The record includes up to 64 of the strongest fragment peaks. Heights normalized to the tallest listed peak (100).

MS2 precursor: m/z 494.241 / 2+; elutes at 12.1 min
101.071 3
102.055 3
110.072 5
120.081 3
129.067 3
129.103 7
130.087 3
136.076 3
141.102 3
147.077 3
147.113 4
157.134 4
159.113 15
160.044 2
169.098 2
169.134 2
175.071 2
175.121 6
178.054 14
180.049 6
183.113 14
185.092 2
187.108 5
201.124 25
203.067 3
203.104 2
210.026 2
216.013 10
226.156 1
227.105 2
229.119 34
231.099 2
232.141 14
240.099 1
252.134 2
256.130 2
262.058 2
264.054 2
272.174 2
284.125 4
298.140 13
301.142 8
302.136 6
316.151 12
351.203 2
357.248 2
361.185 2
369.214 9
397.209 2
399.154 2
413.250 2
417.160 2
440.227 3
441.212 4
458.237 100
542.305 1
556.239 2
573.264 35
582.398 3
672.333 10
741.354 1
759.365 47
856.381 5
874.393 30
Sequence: LDSVDPEGR
Assignment confidence: secure
Mods: none
Share of listed intensity explained: 74%
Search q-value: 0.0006
Protein match: BAG family molecular chaperone regulator 3 (BAG3, O95817)
Position in protein: 465-473
Measured neutral mass: 986.467 Da
Termini: one end was not made by the enzyme
Order taken from the database: none
Fragment ions: y1 175.121; y2 232.141; y3 361.185; y4 458.237; y5 573.264; y6 672.333; y7 759.365; y8 874.393; b2 229.119; b3 316.151; y4-H2O 440.227; y4-NH3 441.212; y5-NH3 556.239; y7-H2O 741.354; y8-H2O 856.381; b3-H2O 298.140; b4-H2O 397.209; a2 201.124; SV-CO internal 159.113; SV-H2O internal 169.098; DS-CO internal 175.071; SV internal 187.108; DS internal 203.067; PE internal 227.105; PEG internal 284.125; DSV internal 302.136; DPEG internal 399.154; DSVD internal 417.160; imm(E) 102.055

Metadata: The sample was sourced from Homo sapiens. Cleaved with trypsin. Instrument: Q Exactive, HCD.